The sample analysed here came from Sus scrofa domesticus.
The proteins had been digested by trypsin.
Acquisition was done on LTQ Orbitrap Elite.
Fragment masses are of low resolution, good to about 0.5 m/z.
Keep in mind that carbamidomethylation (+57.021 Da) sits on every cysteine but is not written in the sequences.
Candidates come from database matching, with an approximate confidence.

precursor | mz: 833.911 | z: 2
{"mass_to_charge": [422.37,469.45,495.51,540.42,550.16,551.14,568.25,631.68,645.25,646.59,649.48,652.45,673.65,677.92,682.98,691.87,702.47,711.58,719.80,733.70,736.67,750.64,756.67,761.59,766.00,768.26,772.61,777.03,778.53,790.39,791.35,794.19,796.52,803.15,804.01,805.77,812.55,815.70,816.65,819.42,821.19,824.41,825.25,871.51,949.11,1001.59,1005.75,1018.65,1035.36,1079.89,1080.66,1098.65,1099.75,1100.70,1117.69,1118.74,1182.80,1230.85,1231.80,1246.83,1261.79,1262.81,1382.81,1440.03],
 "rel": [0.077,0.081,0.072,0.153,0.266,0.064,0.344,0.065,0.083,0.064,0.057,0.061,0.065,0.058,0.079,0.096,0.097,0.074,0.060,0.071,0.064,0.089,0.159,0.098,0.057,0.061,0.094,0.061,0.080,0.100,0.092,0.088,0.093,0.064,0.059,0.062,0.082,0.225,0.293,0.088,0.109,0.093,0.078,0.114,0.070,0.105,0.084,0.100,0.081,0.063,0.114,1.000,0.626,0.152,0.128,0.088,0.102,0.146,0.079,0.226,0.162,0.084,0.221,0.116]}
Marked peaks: b5-18 540.42 | b11 1230.85 | b10 1117.69 | b8 871.51 | b9-17 1001.59 | b9 1018.65 | b7 772.61 | y7 796.52 | b10 13C 1118.74 | y7-18 778.53 | b11 13C 1231.80 | y6 649.48
Best match: RCGALDVVFVIDSSE (65%)
Observed mass: 1665.807 Da